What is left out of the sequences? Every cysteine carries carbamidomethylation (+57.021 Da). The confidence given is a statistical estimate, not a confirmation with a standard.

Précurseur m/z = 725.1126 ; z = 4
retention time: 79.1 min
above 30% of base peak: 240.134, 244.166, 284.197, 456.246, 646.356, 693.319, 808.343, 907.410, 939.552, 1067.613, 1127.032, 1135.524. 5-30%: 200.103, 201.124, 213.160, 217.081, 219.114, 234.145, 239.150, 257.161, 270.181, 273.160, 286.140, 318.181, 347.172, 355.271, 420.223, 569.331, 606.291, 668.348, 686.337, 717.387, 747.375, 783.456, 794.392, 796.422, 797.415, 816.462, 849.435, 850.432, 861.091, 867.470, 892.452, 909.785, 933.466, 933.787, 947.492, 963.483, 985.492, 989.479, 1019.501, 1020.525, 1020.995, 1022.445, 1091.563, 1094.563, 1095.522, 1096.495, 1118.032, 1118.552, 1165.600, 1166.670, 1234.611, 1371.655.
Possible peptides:
1. VAFAQKPN[Deamidated]AADEAVLHVIDVDSGEWSK [0.65]
Observed mass: 2896.421 Da
Interpreted peaks:
234.15	y2
284.20	int(AVL)
318.18	b3
347.17	int(FAQ)
420.22	y3
606.29	y5
686.34	y12 2+
693.32	y6
794.39	y22 3+
808.34	y7
892.45	y16 2+
907.41	y8
909.79	y25 3+
933.47	y26 3+
985.49	y18 2+
1021.00	y19 2+
1022.45	y9
1094.56	b21-NH3 2+
1118.03	y21-H2O 2+
1127.03	y21 2+
1135.52	y10
1234.61	y11
1371.66	y12

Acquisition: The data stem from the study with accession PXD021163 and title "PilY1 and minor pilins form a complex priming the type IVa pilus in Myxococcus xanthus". Taxon: Myxococcus xanthus DK 1622. Proteolysis: trypsin. The peptides were measured on Q Exactive.